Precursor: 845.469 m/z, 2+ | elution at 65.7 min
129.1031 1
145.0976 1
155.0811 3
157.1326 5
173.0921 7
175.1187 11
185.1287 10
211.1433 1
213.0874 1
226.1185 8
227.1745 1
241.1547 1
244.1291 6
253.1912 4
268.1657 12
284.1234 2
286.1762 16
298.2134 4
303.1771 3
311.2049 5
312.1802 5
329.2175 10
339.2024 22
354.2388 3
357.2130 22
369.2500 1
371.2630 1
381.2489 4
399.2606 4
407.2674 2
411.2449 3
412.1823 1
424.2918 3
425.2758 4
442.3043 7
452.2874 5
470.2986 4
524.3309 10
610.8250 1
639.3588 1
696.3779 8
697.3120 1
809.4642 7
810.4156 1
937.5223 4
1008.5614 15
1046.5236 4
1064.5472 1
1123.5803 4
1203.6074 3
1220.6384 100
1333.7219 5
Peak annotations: 175.1187 (y1 +R); 312.1802 (y2 +H); 411.2449 (y3 +V); 524.3309 (y4 +L); 639.3588 (y5 +D); 696.3779 (y6 +G); 809.4642 (y7 +L); 937.5223 (y8 +Q); 1008.5614 (y9 +A); 1123.5803 (y10 +D); 1220.6384 (y11 +P); 610.8250 (y11 2+); 1333.7219 (y12 +L); 185.1287 (b2 +LA); 286.1762 (b3 +T); 357.2130 (b4 +A); 470.2986 (b5 +L); 1203.6074 (y11-NH3); 268.1657 (b3-H2O); 339.2024 (b4-H2O); 452.2874 (b5-H2O); 157.1326 (a2); 329.2175 (a4); 442.3043 (a5); 145.0976 (int. AT-CO); 155.0811 (int. AT-H2O); 173.0921 (int. AT); 211.1433 (int. LP); 213.0874 (int. PD); 226.1185 (int. ATA-H2O); 244.1291 (int. ATA); 284.1234 (int. PDA); 412.1823 (int. PDAQ)
Peptide: LATALPDAQLGDLVHR
Estimated probability: 99%
Mods: none; Chemical formula: C74H124N22O23; Backbone bonds with an ion: 14 of 15; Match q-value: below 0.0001

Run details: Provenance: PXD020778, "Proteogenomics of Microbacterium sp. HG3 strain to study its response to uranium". The biological material was derived from Microbacterium sp. The sample: strain: HG3. Peptides were generated by digestion with trypsin. The mass spectrometer used for acquisition was Q Exactive HF.